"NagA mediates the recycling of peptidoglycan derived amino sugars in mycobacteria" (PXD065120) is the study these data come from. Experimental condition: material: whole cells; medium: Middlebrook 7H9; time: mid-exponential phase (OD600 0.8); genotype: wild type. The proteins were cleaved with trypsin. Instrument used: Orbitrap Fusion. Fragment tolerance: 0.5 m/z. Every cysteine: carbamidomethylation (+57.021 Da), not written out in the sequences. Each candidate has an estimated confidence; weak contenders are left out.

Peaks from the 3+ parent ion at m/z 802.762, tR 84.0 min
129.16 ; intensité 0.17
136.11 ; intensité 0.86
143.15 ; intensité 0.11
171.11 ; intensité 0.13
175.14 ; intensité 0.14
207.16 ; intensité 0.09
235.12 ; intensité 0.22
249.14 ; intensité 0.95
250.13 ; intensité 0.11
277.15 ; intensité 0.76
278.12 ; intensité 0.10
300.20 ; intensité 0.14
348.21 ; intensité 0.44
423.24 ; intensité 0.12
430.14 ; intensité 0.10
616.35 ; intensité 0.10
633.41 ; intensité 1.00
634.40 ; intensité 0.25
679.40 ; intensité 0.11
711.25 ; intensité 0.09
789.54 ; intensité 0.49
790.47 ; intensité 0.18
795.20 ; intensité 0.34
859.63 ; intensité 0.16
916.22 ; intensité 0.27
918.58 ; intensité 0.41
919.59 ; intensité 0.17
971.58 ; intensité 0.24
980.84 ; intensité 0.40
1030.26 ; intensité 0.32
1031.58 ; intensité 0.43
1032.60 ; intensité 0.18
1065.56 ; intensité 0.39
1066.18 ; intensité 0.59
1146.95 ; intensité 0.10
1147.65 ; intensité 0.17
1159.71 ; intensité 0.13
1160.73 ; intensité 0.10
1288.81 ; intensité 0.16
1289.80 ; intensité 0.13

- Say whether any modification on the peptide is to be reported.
  No modification to report.

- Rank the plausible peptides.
  LYAVELEHYEKLEGVPLTFR
Match probability: 0.99

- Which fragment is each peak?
  175.14 = y1 +R | 423.24 = y3 +TF | 633.41 = y5 +PL | 789.54 = y7 +GV | 918.58 = y8 +E | 1031.58 = y9 +L | 1159.71 = y10 +K | 1288.81 = y11 +E | 795.20 = y13++ +HY | 859.63 = y14++ +E | 916.22 = y15++ +L | 980.84 = y16++ +E | 1030.26 = y17++ +V | 1065.56 = y18++ +A | 1146.95 = y19++ +Y | 277.15 = b2 +LY | 348.21 = b3 +A | 616.35 = y5-NH3 | 971.58 = y16-H2O++ | 679.40 = b11-H2O++ | 249.14 = a2 | 136.11 = imm. Y | 634.40 = y5 isotope | 919.59 = y8 isotope | 1032.60 = y9 isotope | 1160.73 = y10 isotope | 1289.80 = y11 isotope

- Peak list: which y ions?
  y1, y3, y5, y7, y8, y9, y10, y11, y13, y14, y15, y16, y17, y18 and y19.

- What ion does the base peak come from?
  mz=633.41; ion=y5; description=the last 5 residues (PLTFR), charge 1+

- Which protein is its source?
  Proteasome subunit beta (prcB, A0QZ47), residues 120 to 139.

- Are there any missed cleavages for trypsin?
  Cleavage did not occur after K11; the total is 1.